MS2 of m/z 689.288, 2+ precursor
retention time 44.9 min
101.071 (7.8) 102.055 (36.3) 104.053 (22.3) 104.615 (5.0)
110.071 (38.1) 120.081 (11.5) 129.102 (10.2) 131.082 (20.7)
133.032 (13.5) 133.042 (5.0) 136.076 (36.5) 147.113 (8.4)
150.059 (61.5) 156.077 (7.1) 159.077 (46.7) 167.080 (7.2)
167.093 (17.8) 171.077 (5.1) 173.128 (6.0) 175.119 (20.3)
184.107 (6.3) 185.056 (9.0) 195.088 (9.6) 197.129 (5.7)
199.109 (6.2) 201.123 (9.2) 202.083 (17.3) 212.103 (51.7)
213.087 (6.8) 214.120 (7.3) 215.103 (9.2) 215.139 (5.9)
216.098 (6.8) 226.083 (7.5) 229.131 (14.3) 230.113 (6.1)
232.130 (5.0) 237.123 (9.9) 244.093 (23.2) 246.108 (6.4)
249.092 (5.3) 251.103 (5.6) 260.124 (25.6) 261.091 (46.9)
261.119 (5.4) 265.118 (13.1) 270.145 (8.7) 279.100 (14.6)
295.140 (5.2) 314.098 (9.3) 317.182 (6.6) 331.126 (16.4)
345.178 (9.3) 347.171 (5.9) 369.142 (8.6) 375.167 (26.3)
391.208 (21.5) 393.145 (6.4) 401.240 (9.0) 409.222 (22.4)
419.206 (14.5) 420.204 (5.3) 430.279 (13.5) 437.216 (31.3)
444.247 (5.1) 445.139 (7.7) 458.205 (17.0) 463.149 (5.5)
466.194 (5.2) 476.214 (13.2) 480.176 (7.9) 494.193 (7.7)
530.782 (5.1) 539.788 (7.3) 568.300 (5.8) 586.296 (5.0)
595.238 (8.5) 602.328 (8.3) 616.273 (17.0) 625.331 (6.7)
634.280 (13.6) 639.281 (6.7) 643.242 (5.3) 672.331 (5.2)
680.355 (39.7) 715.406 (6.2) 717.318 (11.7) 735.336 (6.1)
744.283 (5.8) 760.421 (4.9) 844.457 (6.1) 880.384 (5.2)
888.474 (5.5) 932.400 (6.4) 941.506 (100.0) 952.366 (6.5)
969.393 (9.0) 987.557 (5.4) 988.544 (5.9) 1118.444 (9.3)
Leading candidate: SATPNYTYSNEM
Posterior probability: 0.99
Runners-up: -
Mods: none; Elemental formula: C58H84N14O23S; Theoretical neutral mass: 1376.5554 Da; Explained intensity: 36%; Bond coverage: 8 of 11; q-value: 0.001; Termini: one end was not made by the enzyme
Assignments: 150.059 y1, 279.100 y2, 393.145 y3, 480.176 y4, 643.242 y5, 744.283 y6, 1118.444 y9, 159.077 b2, 260.124 b3, 634.280 b6, 735.336 b7, 261.091 y2-18, 463.149 y4-17, 616.273 b6-18, 717.318 b7-18, 880.384 b8-18, 131.082 a2, 232.130 a3, 270.145 ATP internal, 331.126 SNE internal, 375.167 PNY internal, 466.194 TYSN internal, 476.214 TPNY internal, 639.281 PNYTY internal, 102.055 imm. E, 104.053 imm. M, 136.076 imm. Y

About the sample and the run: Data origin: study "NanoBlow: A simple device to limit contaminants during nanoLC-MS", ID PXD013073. organism=Mus musculus. Proteolysis was carried out with trypsin. Fragmentation was carried out by HCD, with Q Exactive as the instrument.